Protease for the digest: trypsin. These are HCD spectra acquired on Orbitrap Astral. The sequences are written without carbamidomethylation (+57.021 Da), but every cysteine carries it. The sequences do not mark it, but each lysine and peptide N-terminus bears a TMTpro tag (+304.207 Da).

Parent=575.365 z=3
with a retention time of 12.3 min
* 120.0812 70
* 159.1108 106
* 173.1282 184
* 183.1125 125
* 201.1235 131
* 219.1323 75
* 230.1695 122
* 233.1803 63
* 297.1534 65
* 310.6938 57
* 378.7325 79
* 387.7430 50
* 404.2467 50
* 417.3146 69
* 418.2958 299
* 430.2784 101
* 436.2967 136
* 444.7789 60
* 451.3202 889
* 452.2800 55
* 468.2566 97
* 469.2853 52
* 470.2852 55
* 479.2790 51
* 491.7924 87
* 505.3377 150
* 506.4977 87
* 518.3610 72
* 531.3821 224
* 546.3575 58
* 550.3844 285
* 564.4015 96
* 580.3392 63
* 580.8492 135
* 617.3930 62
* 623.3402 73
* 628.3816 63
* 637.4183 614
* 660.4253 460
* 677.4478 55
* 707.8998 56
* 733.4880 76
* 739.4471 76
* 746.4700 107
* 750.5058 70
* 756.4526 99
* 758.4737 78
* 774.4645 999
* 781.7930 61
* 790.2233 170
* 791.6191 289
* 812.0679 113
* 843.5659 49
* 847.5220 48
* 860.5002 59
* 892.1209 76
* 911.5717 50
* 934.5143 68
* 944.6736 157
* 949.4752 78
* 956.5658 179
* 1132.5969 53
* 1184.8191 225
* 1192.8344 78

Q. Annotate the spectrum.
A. [(451.3202, "y1 +K"), (550.3844, "y2 +V"), (637.4183, "y3 +S"), (750.5058, "y4 +L"), (418.2958, "b1 +I"), (531.3821, "b2 +L"), (660.4253, "b3 +E"), (774.4645, "b4 +N"), (733.4880, "y4-NH3"), (756.4526, "b4-H2O"), (956.5658, "b6-H2O"), (746.4700, "a4"), (173.1282, "internal IS-CO"), (183.1125, "internal IS-H2O"), (201.1235, "internal IS")]

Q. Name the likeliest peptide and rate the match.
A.
1. ILENISLSVK (confidence 99%)

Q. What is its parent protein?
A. Pleckstrin homology domain-containing family M member 2 (PLEKHM2, Q8IWE5), residues 10 to 19.